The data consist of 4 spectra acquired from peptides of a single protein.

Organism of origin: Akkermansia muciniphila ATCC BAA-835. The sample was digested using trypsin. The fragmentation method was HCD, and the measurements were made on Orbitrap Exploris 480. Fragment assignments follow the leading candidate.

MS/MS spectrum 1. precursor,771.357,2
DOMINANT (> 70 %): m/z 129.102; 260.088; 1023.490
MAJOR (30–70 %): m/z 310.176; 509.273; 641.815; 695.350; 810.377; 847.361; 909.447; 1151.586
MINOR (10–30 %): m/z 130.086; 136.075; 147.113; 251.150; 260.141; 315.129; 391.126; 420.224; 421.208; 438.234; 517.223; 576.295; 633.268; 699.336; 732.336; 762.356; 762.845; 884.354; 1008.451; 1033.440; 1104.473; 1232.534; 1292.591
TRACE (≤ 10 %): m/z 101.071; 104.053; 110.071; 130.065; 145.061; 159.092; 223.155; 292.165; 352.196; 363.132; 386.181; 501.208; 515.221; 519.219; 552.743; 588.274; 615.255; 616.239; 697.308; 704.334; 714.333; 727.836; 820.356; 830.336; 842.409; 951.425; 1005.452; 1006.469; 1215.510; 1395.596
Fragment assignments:
- 101.071: imm. Q
- 104.053: imm. M
- 129.102: y1-H2O
- 130.086: y1-NH3
- 136.075: imm. Y
- 145.061: b2
- 147.113: y1
- 159.092: imm. W
- 260.088: b3
- 260.141: int. MK
- 292.165: y2-H2O
- 310.176: y2
- 363.132: a4
- 386.181: int. WAQ
- 391.126: b4
- 420.224: y3-H2O
- 421.208: y3-NH3
- 438.234: y3
- 501.208: b5-H2O
- 509.273: y4
- 515.221: int. NVDW
- 517.223: b9^2
- 519.219: b5
- 552.743: b10^2
- 576.295: y9^2
- 615.255: b6-H2O
- 616.239: b6-NH3
- 633.268: b6
- 641.815: y10^2
- 695.350: y5
- 699.336: y11^2
- 704.334: a7
- 727.836: y12^2
- 732.336: b7
- 762.356: precursor-H2O^2
- 762.845: precursor-NH3^2
- 810.377: y6
- 830.336: b8-NH3
- 847.361: b8
- 909.447: y7
- 1005.452: a9
- 1006.469: y8-NH3
- 1023.490: y8
- 1033.440: b9
- 1104.473: b10
- 1151.586: y9
- 1215.510: b11-NH3
- 1232.534: b11
- 1395.596: b12
Putative peptide: SGDMKNVDWAQYK
Estimated probability: 99%

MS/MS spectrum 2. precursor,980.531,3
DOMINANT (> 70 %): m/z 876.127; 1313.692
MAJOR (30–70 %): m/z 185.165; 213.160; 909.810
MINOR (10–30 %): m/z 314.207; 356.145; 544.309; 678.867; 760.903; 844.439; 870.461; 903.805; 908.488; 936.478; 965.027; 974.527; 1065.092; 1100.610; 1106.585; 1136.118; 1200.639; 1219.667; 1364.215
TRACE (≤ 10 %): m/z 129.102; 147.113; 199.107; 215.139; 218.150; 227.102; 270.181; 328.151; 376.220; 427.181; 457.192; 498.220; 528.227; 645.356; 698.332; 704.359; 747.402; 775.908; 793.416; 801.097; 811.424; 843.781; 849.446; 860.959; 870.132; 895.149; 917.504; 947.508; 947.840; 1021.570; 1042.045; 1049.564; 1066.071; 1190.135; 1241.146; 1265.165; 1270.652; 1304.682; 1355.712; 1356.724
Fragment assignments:
- 129.102: y1-H2O
- 147.113: y1
- 185.165: a2
- 199.107: int. TP
- 213.160: b2
- 215.139: int. LT
- 218.150: y2
- 227.102: int. PE
- 314.207: b3
- 328.151: int. TPE
- 356.145: int. PEE
- 376.220: y4
- 427.181: int. PEEA
- 457.192: int. TPEE
- 498.220: int. PEEAA
- 544.309: y6
- 645.356: y7
- 678.867: y14^2
- 747.402: y15^2
- 775.908: y16^2
- 793.416: b8-H2O
- 811.424: b8
- 844.439: y17^2
- 849.446: y9
- 860.959: b16^2
- 876.127: y26^3
- 908.488: y18^2
- 909.810: y27^3
- 917.504: b17^2
- 936.478: y10
- 947.508: y28^3
- 947.840: y28^3 iso1
- 965.027: y19^2
- 974.527: precursor-H2O^3
- 1021.570: y20^2
- 1049.564: y11
- 1065.092: y21^2
- 1066.071: b21-NH3^2
- 1100.610: y22^2
- 1106.585: y12
- 1136.118: y23^2
- 1190.135: b23-NH3^2
- 1200.639: y24^2
- 1219.667: y13
- 1265.165: y25^2
- 1304.682: y26-H2O^2
- 1313.692: y26^2
- 1355.712: y27-NH3^2
- 1356.724: y14
- 1364.215: y27^2
Putative peptide: VLTPEEAASLIKHGHHIGLSGFTPAGTAK
Estimated probability: 99%

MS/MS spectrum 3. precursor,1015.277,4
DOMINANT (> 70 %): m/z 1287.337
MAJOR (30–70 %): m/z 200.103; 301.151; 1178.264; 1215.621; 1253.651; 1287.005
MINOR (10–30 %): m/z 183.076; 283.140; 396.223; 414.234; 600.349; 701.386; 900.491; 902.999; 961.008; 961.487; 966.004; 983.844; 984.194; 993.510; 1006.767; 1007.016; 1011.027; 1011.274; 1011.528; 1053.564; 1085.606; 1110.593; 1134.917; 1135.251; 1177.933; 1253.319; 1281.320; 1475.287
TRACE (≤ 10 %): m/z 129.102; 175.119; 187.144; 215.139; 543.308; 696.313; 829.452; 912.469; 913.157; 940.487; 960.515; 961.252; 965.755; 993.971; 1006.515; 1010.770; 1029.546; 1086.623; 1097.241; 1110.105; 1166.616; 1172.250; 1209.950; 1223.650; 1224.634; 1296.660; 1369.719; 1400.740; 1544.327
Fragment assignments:
- 175.119: y1
- 183.076: b2-NH3
- 187.144: int. TI-CO
- 200.103: b2
- 215.139: int. TI
- 283.140: b3-H2O
- 301.151: b3
- 396.223: b4-H2O
- 414.234: b4
- 543.308: y10^2
- 600.349: y5
- 701.386: y6
- 829.452: y7
- 900.491: y8
- 902.999: y16^2
- 913.157: y23^3
- 960.515: y17^2
- 961.008: y17^2 iso1
- 983.844: y25^3
- 1010.770: precursor-H2O^4
- 1011.027: precursor-NH3^4
- 1011.274: precursor-NH3^4 iso1
- 1011.528: precursor-NH3^4 iso2
- 1029.546: y26^3
- 1053.564: y18^2
- 1085.606: y10
- 1110.105: y19^2
- 1134.917: y29^3
- 1135.251: y29^3 iso1
- 1166.616: y20^2
- 1177.933: y30^3
- 1178.264: y30^3 iso1
- 1215.621: y31^3
- 1223.650: y21^2
- 1253.319: y32^3
- 1253.651: y32^3 iso1
- 1287.005: y33^3
- 1287.337: y33^3 iso1
- 1400.740: y13
- 1475.287: y25^2
Putative peptide: AQTIIENCVHPDYKNILWDYLKLSDGKAQTPQSIR
Estimated probability: 99%

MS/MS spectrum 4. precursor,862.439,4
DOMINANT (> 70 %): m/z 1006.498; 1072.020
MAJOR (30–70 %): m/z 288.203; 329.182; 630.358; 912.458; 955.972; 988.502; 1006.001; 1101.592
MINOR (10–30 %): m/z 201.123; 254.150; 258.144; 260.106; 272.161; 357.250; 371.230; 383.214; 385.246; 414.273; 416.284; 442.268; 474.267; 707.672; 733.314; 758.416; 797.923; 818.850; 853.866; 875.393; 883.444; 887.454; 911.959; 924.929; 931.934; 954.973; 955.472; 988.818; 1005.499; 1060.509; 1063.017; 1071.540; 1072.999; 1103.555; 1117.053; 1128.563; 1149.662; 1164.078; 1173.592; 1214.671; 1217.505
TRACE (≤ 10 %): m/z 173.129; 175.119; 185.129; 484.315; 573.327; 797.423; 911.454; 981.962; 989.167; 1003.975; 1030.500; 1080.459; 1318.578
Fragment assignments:
- 173.129: a2
- 175.119: y1
- 201.123: b2
- 254.150: b3-H2O
- 272.161: b3
- 288.203: y2
- 357.250: a4
- 371.230: int. SAIV
- 385.246: b4
- 474.267: y4
- 484.315: b5
- 573.327: y5
- 630.358: y6
- 758.416: y7
- 887.454: y8
- 912.458: y24^3
- 988.502: y9
- 1060.509: b19^2
- 1071.540: y19-H2O^2
- 1101.592: y10
- 1117.053: b20^2
- 1173.592: b21^2
- 1214.671: y11
Putative peptide: ISAIVPMVSHHDHTEHDVNIIITEQGVADLR
Estimated probability: 90%
Probable co-eluting peptide: SGIAIMTSGGDAAGMNPAIKAAVDHAR, charge 3, m/z 861.43; its peaks: b3 258.144, b4 329.182, y3 383.214, b5 442.268

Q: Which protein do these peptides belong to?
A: Succinate CoA transferase (Amuc_0206, B2UMA1).

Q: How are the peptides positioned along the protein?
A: VLTPEEAASLIKHGHHIGLSGFTPAGTAK (5-33), ISAIVPMVSHHDHTEHDVNIIITEQGVADLR (402-432), AQTIIENCVHPDYKNILWDYLKLSDGKAQTPQSIR (440-474), SGDMKNVDWAQYK (486-498).

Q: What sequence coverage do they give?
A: That is 108 of 498 residues, so 22%.